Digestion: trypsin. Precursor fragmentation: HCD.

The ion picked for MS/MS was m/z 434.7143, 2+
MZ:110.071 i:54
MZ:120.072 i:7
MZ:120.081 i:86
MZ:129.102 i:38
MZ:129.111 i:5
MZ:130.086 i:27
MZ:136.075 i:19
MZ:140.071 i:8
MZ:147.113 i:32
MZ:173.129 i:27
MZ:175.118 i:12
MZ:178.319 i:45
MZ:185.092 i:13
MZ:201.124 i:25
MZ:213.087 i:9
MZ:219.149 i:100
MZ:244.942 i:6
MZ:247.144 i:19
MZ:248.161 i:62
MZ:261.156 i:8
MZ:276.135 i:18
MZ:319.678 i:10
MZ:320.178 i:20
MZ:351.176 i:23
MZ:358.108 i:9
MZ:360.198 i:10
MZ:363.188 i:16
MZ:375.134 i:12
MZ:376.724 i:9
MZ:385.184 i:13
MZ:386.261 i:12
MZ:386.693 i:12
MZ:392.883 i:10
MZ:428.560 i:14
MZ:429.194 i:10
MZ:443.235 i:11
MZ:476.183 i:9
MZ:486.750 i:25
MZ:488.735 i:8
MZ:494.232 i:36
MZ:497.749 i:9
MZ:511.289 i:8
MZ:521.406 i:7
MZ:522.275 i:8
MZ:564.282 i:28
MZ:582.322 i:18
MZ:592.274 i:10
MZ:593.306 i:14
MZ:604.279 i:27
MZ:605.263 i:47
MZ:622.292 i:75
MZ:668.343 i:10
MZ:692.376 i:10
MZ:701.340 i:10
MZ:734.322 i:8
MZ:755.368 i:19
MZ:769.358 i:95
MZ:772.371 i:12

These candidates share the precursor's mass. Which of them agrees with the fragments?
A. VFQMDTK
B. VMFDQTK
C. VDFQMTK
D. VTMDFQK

It is A, VFQMDTK.

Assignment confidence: 0.99
Identified fragments:
- 120.081: imm F
- 129.102: y1-H2O
- 130.086: y1-NH3
- 147.113: y1
- 219.149: a2
- 247.144: b2
- 248.161: y2
- 276.135: int(FQ)
- 363.188: y3
- 375.134: int(QMD)
- 385.184: y6^2+
- 476.183: int(QMDT)
- 494.232: y4
- 604.279: y5-H2O
- 605.263: y5-NH3
- 622.292: y5
- 769.358: y6